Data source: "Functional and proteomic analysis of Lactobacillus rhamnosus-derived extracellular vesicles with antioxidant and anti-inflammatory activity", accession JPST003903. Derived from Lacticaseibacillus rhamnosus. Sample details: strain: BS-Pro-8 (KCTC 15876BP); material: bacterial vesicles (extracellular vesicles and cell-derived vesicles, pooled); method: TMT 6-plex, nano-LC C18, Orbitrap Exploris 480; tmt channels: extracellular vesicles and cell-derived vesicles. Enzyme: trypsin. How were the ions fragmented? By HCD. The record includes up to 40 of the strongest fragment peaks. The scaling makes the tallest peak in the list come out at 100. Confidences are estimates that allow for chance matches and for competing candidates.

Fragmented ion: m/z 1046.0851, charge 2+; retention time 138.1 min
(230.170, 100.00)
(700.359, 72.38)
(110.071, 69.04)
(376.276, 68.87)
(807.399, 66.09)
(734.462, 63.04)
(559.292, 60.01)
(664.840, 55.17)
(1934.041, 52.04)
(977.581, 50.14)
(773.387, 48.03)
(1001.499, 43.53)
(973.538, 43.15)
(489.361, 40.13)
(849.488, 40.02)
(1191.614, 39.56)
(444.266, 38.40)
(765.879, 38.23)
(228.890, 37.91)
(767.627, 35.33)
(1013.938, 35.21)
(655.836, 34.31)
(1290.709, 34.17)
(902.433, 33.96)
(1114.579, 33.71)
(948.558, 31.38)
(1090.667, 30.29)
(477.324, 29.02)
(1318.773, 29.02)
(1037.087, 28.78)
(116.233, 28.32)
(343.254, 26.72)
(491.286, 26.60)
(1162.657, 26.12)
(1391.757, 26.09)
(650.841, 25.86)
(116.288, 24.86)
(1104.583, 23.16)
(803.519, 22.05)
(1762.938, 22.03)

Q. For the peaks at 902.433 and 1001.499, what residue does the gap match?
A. It works out to 99.066, which fits valine (V) (residue mass 99.068).

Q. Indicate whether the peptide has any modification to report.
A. Yes - a TMT 6/10/11-plex tag on the N-terminus and a TMT 6/10/11-plex tag on K16.

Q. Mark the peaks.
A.
ion	m/z
y1	376.276
y2	489.361
y6	803.519
y8	977.581
y9	1090.667
y11	1318.773
y15	1762.938
b2	444.266
b3	559.292
b5	773.387
b6	902.433
b7	1001.499
b8	1114.579
precursor-H2O++	1037.087
cleaved tag	230.170

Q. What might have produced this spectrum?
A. {"(tmt)-VDDVDEVISSGSAVLK(tmt)": "99%"}
Likely interfering peptide: (tmt)-IVTTEAEMSHAMTLTGADVVDGTVTK(tmt) (3+), giving y2 477.324, y5 734.462, y6 849.488, y7 948.558, b7 973.538, b8 1104.583, y9 1162.657, b9 1191.614, y11 1290.709, y12 1391.757